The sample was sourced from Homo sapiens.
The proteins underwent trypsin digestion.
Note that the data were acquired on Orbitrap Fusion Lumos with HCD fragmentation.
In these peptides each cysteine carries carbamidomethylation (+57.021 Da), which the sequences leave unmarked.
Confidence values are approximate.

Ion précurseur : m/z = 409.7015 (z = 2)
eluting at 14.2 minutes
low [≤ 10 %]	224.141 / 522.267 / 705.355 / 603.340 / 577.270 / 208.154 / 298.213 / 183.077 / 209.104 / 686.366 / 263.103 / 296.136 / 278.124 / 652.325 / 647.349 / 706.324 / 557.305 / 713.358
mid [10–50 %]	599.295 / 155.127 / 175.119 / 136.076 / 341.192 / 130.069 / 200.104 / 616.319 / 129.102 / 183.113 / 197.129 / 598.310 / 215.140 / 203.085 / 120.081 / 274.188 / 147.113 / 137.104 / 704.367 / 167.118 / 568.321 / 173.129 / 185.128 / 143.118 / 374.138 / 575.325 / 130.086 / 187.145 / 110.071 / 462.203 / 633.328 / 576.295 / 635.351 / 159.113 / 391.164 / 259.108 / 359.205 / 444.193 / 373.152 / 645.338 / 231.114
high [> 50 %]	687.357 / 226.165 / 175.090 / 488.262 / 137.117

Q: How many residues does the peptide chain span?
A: The peptide has 7 residues.

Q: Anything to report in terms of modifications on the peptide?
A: Yes, it is modified: a heavy SILAC label on K7.

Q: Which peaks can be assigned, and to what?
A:
120.081,imm F
137.117,y1-H2O
155.127,y1
175.090,a2
203.085,b2
208.154,y2-H2O
226.165,y2
341.192,y3
391.164,QFD internal
462.203,AQFD internal
488.262,y4
598.310,y5-H2O
599.295,y5-NH3
616.319,y5
687.357,y6

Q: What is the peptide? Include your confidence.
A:
1) MAQFDAK(+8) (99%)